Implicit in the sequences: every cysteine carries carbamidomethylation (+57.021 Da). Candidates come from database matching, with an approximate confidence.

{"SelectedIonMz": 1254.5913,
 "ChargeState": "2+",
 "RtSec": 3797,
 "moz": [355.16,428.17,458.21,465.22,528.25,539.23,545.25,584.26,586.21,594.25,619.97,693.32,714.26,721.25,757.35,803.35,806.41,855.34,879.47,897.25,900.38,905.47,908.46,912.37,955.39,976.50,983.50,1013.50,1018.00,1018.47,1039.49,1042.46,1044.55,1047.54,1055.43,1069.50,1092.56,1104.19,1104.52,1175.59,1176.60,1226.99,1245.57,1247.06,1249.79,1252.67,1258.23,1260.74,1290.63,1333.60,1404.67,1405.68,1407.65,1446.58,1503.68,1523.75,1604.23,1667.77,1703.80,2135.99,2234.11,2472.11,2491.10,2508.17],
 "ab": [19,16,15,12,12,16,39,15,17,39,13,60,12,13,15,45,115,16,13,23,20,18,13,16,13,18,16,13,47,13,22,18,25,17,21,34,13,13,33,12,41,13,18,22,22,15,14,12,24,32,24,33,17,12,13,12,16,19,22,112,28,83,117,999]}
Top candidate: DGTVTAGNSSTINDGAAAVIVCSAEK, probability 0.99
Precursor mass error: -5.1 ppm
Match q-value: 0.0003
Measured neutral mass: 2507.168 Da
Labelled peaks:
2508.17: p+
806.41: y7+
2135.99: y22+
693.32: y6+
1018.00: y21++
803.35: b9+
594.25: y5+
545.25: b6+
1104.52: b12+
1405.68: y14+ 13C
1333.60: b14+
1404.67: y14+
1290.63: y13+
355.16: b4-H2O+
976.50: y9+
1245.57: p-H2O++
905.47: y8+
1047.54: y10+
584.26: b7-H2O+
1175.59: y12+

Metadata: Digest: trypsin. The mass spectrometer was timsTOF Pro.